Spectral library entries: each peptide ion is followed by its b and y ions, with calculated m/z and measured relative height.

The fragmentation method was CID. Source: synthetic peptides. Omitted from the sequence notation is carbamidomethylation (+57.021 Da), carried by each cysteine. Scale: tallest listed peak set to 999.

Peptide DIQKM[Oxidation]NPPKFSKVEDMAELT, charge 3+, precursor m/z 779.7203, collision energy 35
229.118	8	b2
233.150	12	y2
243.140	9	b4++
316.657	2	b5++
357.177	15	b3
362.192	7	y3
422.205	4	b7++
433.229	4	y4
485.272	6	b4
518.255	8	y9++
534.779	9	b9++
564.270	11	y5
608.313	19	b10++
632.307	23	b5
635.305	21	y11++
651.829	27	b11++
679.297	23	y6
699.353	30	y12++
715.877	51	b12++
746.350	113	b6
765.411	40	b13++
796.405	21	y14++
808.339	10	y7
829.932	150	b14++
843.403	19	b7
853.427	13	y15++
887.446	181	b15++
907.408	14	y8
926.945	27	y16++
940.456	9	b8
952.966	106	b16++
988.484	217	b17++
990.992	38	y17++
1035.503	28	y9
1053.006	999	b18++
1068.551	10	b9
1109.548	346	b19++
1111.563	13	y19++
1122.535	6	y10
1215.619	2	b10
1269.603	11	y11
1302.651	2	b11
1397.698	1	y12
1430.746	2	b12
1494.751	1	y13
1529.814	2	b13
1591.804	1	y14
1658.857	1	b14
1773.884	1	b15
1904.924	1	b16

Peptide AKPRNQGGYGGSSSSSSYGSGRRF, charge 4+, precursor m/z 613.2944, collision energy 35
200.139	8	b2
232.470	1	b6+++
268.159	1	y4++
281.480	1	y7+++
284.172	1	b5++
297.192	1	b3
310.491	1	y8+++
322.187	1	y2
340.185	2	y6++
348.201	1	b6++
362.853	1	b11+++
368.512	1	y10+++
376.712	2	b7++
397.523	1	y11+++
405.222	2	b8++
421.717	1	y7++
426.534	4	y12+++
449.885	1	b14+++
453.293	1	b4
455.544	1	y13+++
465.233	6	y8++
474.552	1	y14+++
478.288	5	y3
478.896	2	b15+++
486.754	9	b9++
508.749	3	y9++
515.265	6	b10++
543.776	4	b11++
547.913	3	y16+++
552.265	9	y10++
566.920	7	y17+++
567.336	7	b5
585.928	2	y18+++
587.292	12	b12++
591.271	7	b18+++
595.781	25	y11++
622.342	2	y5
628.614	1	y19+++
639.289	12	b20+++
639.297	12	y12++
658.296	1	b21+++
666.628	1	y20+++
674.324	2	b14++
679.363	1	y6
682.813	10	y13++
695.395	2	b6
710.330	1	b22+++
711.324	25	y14++
718.662	6	y21+++
739.835	70	y15++
751.013	999	y22+++
761.356	2	b16++
793.711	4	y23+++
804.872	1	b17++
809.438	3	b8
821.366	11	y16++
842.427	1	y7
849.877	11	y17++
878.388	8	y18++
914.914	1	b19++
929.459	1	y8
942.417	1	y19++
958.430	1	b20++
972.501	3	b9
999.438	2	y20++
1016.491	1	y9
1029.522	1	b10
1064.991	1	b22++
1077.489	1	y21++
1086.544	1	b11

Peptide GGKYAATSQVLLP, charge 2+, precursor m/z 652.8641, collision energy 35
229.155	50	y2
243.145	35	b3
325.169	1	b7++
342.239	4	y3
368.685	1	b8++
406.208	11	b4
441.307	6	y4
477.246	38	b5
482.248	5	b10++
538.790	67	b11++
548.283	80	b6
569.366	16	y5
595.332	999	b12++
595.843	999	y11++
624.353	86	y12++
649.330	1	b7
656.398	1	y6
736.362	17	b8
757.445	11	y7
828.483	10	y8
864.421	19	b9
899.520	2	y9
963.489	33	b10
1062.583	15	y10
1076.573	169	b11
1189.658	380	b12
1190.678	194	y11